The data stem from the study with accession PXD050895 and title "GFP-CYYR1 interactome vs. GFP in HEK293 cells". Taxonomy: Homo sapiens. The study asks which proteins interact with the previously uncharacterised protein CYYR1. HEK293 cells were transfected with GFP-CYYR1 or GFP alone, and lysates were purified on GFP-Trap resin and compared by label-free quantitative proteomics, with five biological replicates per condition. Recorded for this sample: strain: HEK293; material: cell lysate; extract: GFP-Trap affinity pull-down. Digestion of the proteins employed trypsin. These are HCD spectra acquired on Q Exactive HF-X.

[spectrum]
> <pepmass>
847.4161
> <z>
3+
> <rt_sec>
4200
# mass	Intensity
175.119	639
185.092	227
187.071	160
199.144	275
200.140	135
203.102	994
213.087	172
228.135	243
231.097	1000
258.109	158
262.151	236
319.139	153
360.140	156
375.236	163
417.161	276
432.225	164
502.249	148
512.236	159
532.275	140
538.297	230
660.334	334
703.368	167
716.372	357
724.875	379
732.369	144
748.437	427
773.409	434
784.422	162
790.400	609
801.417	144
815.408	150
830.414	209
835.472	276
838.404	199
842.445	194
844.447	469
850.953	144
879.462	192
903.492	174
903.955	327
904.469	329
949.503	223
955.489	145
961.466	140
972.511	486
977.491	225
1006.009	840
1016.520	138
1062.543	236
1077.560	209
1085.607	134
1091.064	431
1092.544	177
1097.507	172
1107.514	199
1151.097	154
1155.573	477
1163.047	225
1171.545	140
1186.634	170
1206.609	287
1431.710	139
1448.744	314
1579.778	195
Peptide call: TEEGLGFNIMGGKEQNSPIYISR (99%)
Chemical formula: C110H174N30O37S | Monoisotopic mass: 2539.2377 Da | Precursor error: -4.4 ppm | Matched intensity: 65% | Protein match: Protein lin-7 homolog C (LIN7C, Q9NUP9) | Position in protein: 99-121 | Taxon: Homo sapiens | Observed mass: 2539.226 Da
Fragment annotation:
175.119,y1
262.151,y2
375.236,y3
538.297,y4
748.437,y6
835.472,y7
949.503,y8
1077.560,y9
1206.609,y10
1448.744,y13
724.875,y13++
1579.778,y14
790.400,y14++
903.955,y16++
977.491,y17++
1006.009,y18++
1062.543,y19++
1091.064,y20++
1155.573,y21++
231.097,b2
360.140,b3
417.161,b4
961.466,b9
1431.710,y13-NH3
716.372,y13-NH3++
213.087,b2-H2O
512.236,b5-H2O
203.102,a2
185.092,internal SP
187.071,internal EG
200.140,internal NI-CO
228.135,internal NI
258.109,internal EQ
319.139,internal GFN
432.225,internal LGFN